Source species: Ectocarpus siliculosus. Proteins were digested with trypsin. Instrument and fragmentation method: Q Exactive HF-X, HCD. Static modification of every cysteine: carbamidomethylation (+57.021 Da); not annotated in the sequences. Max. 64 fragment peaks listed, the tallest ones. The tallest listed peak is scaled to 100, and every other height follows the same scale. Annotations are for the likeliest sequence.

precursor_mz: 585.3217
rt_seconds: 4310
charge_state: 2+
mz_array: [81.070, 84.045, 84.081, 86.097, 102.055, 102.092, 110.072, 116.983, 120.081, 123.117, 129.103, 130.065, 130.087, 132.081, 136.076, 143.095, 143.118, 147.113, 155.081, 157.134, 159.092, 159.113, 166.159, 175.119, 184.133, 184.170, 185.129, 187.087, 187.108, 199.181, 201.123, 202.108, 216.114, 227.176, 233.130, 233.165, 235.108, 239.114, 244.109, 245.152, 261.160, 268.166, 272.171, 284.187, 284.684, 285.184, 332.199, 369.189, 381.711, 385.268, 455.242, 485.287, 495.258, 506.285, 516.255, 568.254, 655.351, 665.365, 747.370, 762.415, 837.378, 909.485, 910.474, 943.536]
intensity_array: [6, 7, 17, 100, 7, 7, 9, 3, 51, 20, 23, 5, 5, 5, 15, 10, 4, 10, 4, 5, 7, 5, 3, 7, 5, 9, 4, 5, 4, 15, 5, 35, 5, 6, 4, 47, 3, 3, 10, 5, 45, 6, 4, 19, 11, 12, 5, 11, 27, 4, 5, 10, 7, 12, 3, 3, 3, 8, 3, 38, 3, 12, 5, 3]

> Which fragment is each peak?
y1+ (147.113); y4+ (495.258); y6+ (665.365); y7+ (762.415); y7++ (381.711); y8+ (909.485); y8++ (455.242); b2+ (261.160); y1-H2O+ (129.103); y1-NH3+ (130.087); y2-NH3+ (201.123); a2+ (233.165); internal PG (155.081); internal PGL (268.166); immonium K-NH3 (84.081); immonium L/I (86.097); immonium F (120.081); immonium Y (136.076)

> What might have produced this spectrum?
IFFPGLYNAK
Reliability: firm
Alternative assignments: none found

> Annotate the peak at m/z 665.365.
The peak at m/z 665.365 belongs to y6+, i.e. the last 6 residues (GLYNAK), charge 1+.

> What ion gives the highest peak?
m/z 86.097 is due to immonium L/I, that is, the immonium ion of leucine or isoleucine.